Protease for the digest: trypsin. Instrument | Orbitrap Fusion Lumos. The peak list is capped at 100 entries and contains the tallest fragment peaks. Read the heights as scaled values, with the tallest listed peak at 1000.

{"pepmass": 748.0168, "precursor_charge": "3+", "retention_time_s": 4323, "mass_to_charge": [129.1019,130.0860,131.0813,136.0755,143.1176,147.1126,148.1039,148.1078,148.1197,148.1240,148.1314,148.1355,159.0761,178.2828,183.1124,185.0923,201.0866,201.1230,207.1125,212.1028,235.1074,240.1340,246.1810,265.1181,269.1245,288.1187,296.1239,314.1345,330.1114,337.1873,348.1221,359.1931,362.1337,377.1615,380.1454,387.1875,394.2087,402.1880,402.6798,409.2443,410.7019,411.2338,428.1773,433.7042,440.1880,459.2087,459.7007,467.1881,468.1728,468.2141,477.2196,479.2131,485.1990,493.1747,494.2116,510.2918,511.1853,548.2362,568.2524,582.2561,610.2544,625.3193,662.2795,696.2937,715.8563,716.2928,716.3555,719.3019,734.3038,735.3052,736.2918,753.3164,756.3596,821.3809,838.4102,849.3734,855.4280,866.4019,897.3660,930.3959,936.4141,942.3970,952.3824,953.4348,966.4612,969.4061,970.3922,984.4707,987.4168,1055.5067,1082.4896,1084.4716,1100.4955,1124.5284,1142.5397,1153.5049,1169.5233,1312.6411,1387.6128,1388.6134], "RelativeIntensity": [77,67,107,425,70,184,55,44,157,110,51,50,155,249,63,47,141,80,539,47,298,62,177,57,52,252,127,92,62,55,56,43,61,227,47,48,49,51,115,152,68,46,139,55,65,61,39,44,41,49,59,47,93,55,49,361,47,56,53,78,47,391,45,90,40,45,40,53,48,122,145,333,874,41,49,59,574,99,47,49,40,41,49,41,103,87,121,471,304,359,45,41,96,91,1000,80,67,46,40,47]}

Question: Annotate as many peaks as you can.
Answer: 129.1019 (y(1)-H2O+); 130.0860 (y(1)-NH3+); 131.0813 (internal-SA-CO); 136.0755 (Y immonium); 147.1126 (y(1)+); 159.0761 (internal-SA); 183.1124 (internal-IS-H2O); 185.0923 (internal-PS); 201.0866 (internal-AE); 201.1230 (internal-IS); 207.1125 (a(2)+); 212.1028 (internal-PN); 235.1074 (b(2)+); 246.1810 (y(2)+); 265.1181 (internal-TY); 269.1245 (internal-NGP); 288.1187 (internal-SAE); 296.1239 (internal-PSE-H2O); 314.1345 (internal-PSE); 330.1114 (internal-MDT-H2O); 348.1221 (internal-MDT); 362.1337 (internal-DTY-H2O); 380.1454 (internal-DTY); 387.1875 (internal-SAEV); 409.2443 (y(3)+); 428.1773 (internal-PSEN); 479.2131 (internal-DTYV); 485.1990 (internal-PSENG); 510.2918 (y(4)+); 511.1853 (internal-MDTY); 548.2362 (b(5)+); 582.2561 (internal-PSENGP); 625.3193 (y(5)+); 662.2795 (b(6)+); 719.3019 (b(7)+); 756.3596 (y(6)+); 855.4280 (y(7)+); 930.3959 (b(9)+); 966.4612 (y(8)-H2O+); 969.4061 (b(10)-H2O+); 970.3922 (b(10)-NH3+); 984.4707 (y(8)+); 987.4168 (b(10)+); 1055.5067 (y(9)+); 1082.4896 (b(11)-H2O+); 1100.4955 (b(11)+); 1124.5284 (y(10)-H2O+); 1142.5397 (y(10)+); 1169.5233 (b(12)-H2O+); 1312.6411 (y(12)+); 1387.6128 (b(14)+); 1388.6134 (b(14)+ M+1)

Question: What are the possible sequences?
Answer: YAPSENGPNGISAEVMDTYVK (confidence 99%)

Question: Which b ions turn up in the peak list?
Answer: b2, b5, b6, b7, b9, b10, b11 and b14.